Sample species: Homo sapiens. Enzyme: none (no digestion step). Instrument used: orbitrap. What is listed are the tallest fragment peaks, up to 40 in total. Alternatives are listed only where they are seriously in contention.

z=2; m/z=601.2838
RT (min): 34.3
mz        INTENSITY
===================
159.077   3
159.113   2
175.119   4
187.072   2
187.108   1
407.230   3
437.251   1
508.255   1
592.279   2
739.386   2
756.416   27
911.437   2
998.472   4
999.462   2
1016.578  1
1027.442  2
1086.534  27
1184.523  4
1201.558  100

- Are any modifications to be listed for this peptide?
  None to report.

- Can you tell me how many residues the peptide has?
  Length: 10 residues.

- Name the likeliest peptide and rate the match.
  1. DASGDYRVYR, probability 0.99

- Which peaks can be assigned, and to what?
  y_1 (175.119), y_3 (437.251), y_5 (756.416), y_8(2+) (508.255), y_9 (1086.534), b_2 (187.072), b_9 (1027.442), y_5-NH3 (739.386), y_7-NH3 (911.437), y_8-NH3 (998.472), a_2 (159.077), parent-H2O(2+) (592.279), parent (1201.558)

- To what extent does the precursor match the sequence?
  From the calculated m/z, 601.2835, an error of +0.6 ppm follows.